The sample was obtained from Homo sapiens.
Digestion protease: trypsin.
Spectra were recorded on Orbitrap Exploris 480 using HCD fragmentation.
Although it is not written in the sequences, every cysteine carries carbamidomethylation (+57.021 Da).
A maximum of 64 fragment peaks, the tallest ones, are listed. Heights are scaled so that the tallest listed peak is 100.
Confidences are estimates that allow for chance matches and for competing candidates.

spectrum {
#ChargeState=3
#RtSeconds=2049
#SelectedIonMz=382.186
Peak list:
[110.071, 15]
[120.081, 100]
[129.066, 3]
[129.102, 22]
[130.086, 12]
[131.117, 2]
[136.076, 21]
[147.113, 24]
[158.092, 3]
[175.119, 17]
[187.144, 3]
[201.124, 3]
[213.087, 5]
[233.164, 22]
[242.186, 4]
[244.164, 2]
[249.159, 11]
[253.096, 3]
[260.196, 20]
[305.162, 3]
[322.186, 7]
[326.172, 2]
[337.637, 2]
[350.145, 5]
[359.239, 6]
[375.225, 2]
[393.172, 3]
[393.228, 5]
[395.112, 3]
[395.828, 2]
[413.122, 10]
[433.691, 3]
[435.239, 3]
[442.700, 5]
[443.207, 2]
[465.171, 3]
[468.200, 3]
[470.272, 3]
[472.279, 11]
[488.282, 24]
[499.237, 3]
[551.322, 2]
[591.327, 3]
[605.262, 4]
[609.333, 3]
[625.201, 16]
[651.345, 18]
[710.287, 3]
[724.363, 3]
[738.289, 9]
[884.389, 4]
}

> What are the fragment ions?
147.113 y1 +K
260.196 y2 +I
375.225 y3 +D
472.279 y4 +P
609.333 y5 +H
724.363 y6 +D
884.389 y7 +C
442.700 y7++
499.237 y8++ +I
129.102 y1-H2O
130.086 y1-NH3
242.186 y2-H2O
591.327 y5-H2O
433.691 y7-H2O++
233.164 a2
213.087 int(PD)
326.172 int(PDI)
350.145 int(DHP)
413.122 int(CDH)
465.171 int(DHPD)
110.071 Imm-H
120.081 Imm-F

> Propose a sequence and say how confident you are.
1) FICDHPDIK: high

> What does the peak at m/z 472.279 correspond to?
The annotation at m/z 472.279 is y4, which stands for the last 4 residues (PDIK), charge 1+.